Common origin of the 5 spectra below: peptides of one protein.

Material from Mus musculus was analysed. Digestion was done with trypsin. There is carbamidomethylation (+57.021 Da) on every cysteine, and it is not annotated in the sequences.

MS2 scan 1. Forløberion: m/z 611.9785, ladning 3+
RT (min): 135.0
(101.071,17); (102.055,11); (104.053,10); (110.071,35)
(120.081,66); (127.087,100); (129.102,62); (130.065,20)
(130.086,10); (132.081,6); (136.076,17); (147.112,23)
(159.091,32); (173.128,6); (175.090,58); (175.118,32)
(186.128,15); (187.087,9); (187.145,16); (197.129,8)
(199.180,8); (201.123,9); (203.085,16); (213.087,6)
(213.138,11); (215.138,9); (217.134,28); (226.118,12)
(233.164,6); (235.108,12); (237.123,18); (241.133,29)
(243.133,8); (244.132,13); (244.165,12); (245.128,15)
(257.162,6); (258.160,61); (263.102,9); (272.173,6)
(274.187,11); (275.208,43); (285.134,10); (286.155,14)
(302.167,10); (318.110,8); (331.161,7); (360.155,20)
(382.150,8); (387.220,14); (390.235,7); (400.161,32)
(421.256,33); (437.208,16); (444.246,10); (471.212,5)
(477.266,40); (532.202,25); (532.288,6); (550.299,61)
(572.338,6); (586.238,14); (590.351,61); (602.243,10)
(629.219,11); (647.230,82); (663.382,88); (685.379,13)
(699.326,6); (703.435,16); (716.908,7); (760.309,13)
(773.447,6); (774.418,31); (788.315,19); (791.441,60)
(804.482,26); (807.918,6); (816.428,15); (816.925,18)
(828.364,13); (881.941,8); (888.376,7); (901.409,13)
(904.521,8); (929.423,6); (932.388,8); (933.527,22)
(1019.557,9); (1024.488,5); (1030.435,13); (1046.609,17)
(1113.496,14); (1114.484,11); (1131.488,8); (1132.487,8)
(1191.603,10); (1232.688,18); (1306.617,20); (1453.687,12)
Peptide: AMDFHWIETILSDKK, 0.99
Interpreted peaks: y1 147.112, y2 275.208, y3 390.235, y4 477.266, y5 590.351, y6 703.435, y7 804.482, y8 933.527, y9 1046.609, y10 1232.688, y11²⁺ 685.379, y13²⁺ 816.428, y14²⁺ 881.941, b2 203.085, b3 318.110, b5 602.243, b6 788.315, b7 901.409, b8 1030.435, b9 1131.488, y1-H2O 129.102, y1-NH3 130.086, y5-H2O 572.338, y13-NH3²⁺ 807.918, b9-H2O 1113.496, a2 175.090, internal SDK 331.161, internal DFH 400.161, internal LSDK 444.246, internal FHW 471.212, internal DFHW 586.238, imm E 102.055, imm M 104.053, imm H 110.071, imm F 120.081, imm W 159.091, y13²⁺ 13C 816.925, b9 13C 1132.487
Another precursor seems to contribute: WVPFDGDDIQLEFVR, 3+, precursor 612.64. Ions: y1 175.118, y2 274.187, b2 286.155, y3 421.256, y4 550.299, y5 663.382, y6 791.441, y7 904.521, y8 1019.557, y10 1191.603, y12 1453.687

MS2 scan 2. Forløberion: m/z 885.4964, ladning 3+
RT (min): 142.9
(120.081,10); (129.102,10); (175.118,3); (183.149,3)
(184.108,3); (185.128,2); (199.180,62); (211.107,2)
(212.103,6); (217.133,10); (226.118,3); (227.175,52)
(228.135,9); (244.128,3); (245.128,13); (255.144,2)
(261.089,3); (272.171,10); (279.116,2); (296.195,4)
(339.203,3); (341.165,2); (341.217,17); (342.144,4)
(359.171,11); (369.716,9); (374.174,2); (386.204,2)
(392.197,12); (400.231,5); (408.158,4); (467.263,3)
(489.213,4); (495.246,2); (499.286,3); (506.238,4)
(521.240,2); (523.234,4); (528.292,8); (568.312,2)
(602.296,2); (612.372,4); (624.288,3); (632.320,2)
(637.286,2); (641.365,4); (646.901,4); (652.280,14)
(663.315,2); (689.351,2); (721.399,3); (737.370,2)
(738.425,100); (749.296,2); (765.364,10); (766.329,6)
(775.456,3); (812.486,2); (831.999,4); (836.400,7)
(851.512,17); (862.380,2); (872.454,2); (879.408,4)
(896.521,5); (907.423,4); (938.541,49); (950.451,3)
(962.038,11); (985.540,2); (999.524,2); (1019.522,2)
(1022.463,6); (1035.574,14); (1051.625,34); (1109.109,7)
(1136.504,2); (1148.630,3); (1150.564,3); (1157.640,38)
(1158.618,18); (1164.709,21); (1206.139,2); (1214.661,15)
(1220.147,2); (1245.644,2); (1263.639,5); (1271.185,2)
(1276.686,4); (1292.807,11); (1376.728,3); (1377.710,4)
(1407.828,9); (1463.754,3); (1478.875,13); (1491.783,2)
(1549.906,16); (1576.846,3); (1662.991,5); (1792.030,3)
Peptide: ILNPFFMEIAADKLLSLPIQQPR, 0.99
Interpreted peaks: y1 175.118, y2 272.171, y3 400.231, y4 528.292, y5 641.365, y6 738.425, y6²⁺ 369.716, y7 851.512, y8 938.541, y9 1051.625, y10 1164.709, y11 1292.807, y11²⁺ 646.901, y12 1407.828, y13 1478.875, y14 1549.906, y14²⁺ 775.456, y15 1662.991, y15²⁺ 831.999, y16 1792.030, y16²⁺ 896.521, y17²⁺ 962.038, y18²⁺ 1035.574, y19²⁺ 1109.109, y20²⁺ 1157.640, y21²⁺ 1214.661, y22²⁺ 1271.185, b2 227.175, b3 341.217, y2-NH3 255.144, y6-NH3 721.399, y20-H2O²⁺ 1148.630, y21-NH3²⁺ 1206.139, b5-NH3 568.312, b13-NH3²⁺ 737.370, a2 199.180, internal NP-CO 184.108, internal IA 185.128, internal NP 212.103, internal PF-CO 217.133, internal QP 226.118, internal LN 228.135, internal DK 244.128, internal PF 245.128, internal ME 261.089, internal FM 279.116, internal PIQ 339.203, internal NPF 359.171, internal MEI 374.174, internal AADK 386.204, internal PFF 392.197, internal FME 408.158, internal PIQQ 467.263, internal NPFF 506.238, internal FMEI 521.240, internal PFFM 523.234, internal PFFME 652.280, internal PFFMEI 765.364, imm F 120.081

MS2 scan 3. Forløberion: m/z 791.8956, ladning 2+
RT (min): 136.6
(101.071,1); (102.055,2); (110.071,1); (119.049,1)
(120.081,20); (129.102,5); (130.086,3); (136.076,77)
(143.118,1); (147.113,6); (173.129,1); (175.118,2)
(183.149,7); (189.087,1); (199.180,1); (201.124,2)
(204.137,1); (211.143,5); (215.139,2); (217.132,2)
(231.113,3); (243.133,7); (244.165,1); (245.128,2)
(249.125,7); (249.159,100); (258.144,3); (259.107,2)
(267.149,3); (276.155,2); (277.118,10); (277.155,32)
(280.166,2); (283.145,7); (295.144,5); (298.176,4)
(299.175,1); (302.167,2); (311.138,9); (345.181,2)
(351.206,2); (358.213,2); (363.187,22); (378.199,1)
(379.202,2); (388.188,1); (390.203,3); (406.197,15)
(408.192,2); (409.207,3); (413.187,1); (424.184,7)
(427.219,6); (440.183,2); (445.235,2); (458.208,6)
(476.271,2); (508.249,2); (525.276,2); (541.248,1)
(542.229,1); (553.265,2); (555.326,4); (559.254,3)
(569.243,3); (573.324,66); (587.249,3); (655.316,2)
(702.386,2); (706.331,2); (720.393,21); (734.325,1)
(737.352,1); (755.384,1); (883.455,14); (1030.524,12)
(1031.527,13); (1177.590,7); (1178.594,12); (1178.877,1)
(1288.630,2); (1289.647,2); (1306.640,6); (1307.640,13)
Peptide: YIEFFYFPISEK, 0.99
Interpreted peaks: y1 147.113, y2 276.155, y3 363.187, y4 476.271, y5 573.324, y6 720.393, y7 883.455, y8 1030.524, y9 1177.590, y10 1306.640, b2 277.155, b3 406.197, b4 553.265, b10 1307.640, y1-H2O 129.102, y1-NH3 130.086, y2-H2O 258.144, y3-H2O 345.181, y6-H2O 702.386, y10-H2O 1288.630, b3-H2O 388.188, a2 249.159, a3 378.199, internal IS-CO 173.129, internal PI-CO 183.149, internal IS 201.124, internal PI 211.143, internal IE-CO 215.139, internal FP-CO 217.132, internal IE 243.133, internal FP 245.128, internal EF-CO 249.125, internal EF-H2O 259.107, internal FF-CO 267.149, internal EF 277.118, internal PIS-H2O 280.166, internal FY-CO 283.145, internal FF 295.144, internal PIS 298.176, internal FY 311.138, internal FPI 358.213, internal IEF 390.203, internal YFP 408.192, internal EFF 424.184, internal PISE 427.219, internal FFY 458.208, internal EFFY 587.249, imm E 102.055, imm F 120.081, imm Y 136.076, y8 13C 1031.527

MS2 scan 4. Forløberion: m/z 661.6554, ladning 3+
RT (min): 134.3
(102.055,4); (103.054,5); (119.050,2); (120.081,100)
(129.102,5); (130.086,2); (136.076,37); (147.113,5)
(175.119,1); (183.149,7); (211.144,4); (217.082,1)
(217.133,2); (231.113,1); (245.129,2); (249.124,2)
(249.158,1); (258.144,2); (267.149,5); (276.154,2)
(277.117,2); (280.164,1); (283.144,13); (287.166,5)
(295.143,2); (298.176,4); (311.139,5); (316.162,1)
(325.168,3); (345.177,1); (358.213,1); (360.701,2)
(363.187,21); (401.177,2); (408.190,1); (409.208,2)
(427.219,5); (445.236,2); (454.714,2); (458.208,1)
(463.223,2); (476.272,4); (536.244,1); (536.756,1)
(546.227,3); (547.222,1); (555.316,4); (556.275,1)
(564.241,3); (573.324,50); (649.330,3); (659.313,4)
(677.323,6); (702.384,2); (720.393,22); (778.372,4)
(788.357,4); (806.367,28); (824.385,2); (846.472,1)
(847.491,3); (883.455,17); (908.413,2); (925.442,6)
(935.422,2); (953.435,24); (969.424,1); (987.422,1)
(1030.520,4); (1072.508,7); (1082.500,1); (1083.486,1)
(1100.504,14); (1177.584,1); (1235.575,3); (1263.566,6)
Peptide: EDRYIEFFYFPISEK, 0.99
Interpreted peaks: y1 147.113, y2 276.154, y3 363.187, y4 476.272, y5 573.324, y5²⁺ 287.166, y6 720.393, y6²⁺ 360.701, y7 883.455, y8 1030.520, y9 1177.584, b3 401.177, b4 564.241, b5 677.323, b6 806.367, b7 953.435, b8 1100.504, b9 1263.566, y1-H2O 129.102, y1-NH3 130.086, y2-H2O 258.144, y3-H2O 345.177, y5-H2O 555.316, y6-H2O 702.384, b4-H2O 546.227, b5-H2O 659.313, b6-H2O 788.357, b7-H2O 935.422, b8-H2O 1082.500, b8-NH3 1083.486, a1 102.055, a2 217.082, a4 536.244, a5 649.330, a6 778.372, a7 925.442, a8 1072.508, a9 1235.575, internal PI-CO 183.149, internal PI 211.144, internal FP-CO 217.133, internal FP 245.129, internal EF-CO 249.124, internal FF-CO 267.149, internal EF 277.117, internal PIS-H2O 280.164, internal FY-CO 283.144, internal FF 295.143, internal PIS 298.176, internal FY 311.139, internal FPI 358.213, internal YFP 408.190, internal PISE 427.219, internal FFY 458.208, imm F 120.081, imm Y 136.076

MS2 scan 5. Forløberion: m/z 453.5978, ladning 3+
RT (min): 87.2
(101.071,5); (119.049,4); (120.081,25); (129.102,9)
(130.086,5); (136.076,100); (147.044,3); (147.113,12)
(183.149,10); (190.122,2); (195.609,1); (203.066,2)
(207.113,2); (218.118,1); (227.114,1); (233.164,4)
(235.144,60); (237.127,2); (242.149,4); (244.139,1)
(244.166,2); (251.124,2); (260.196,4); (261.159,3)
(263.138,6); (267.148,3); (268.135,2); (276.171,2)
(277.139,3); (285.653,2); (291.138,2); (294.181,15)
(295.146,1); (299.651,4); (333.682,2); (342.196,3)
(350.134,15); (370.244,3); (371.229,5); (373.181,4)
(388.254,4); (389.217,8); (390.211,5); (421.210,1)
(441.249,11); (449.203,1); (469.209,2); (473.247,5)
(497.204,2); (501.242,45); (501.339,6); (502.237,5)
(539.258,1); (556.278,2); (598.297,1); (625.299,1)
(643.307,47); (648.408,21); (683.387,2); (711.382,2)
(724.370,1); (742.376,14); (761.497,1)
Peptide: SREQPIFLQLK, 0.99
Interpreted peaks: y1 147.113, y2 260.196, y3 388.254, y4 501.339, y5 648.408, y6 761.497, b2 244.139, b3 373.181, b4 501.242, b4²⁺ 251.124, b5 598.297, b5²⁺ 299.651, b6 711.382, y1-H2O 129.102, y1-NH3 130.086, y3-H2O 370.244, y3-NH3 371.229, b2-NH3 227.114, b5-NH3²⁺ 291.138, b7-NH3²⁺ 421.210, a4 473.247, a6 683.387, internal FLQ 389.217, imm Q 101.071, imm F 120.081
Another precursor seems to contribute: YVSDFFK, 2+, precursor 453.22. Ions: b2 263.138, y2 294.181, y3 441.249, y4 556.278, y5 643.307, y6 742.376

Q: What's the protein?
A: CMP-N-acetylneuraminate-beta-galactosamide-alpha-2,3-sialyltransferase 4 (St3gal4, Q91Y74).

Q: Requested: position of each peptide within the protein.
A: EDRYIEFFYFPISEK (28-42), YIEFFYFPISEK (31-42), SREQPIFLQLK (63-73), AMDFHWIETILSDKK (194-208), ILNPFFMEIAADKLLSLPIQQPR (231-253).

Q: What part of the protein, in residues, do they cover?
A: Residues covered: 64; residues in the protein: 333; coverage: 19%.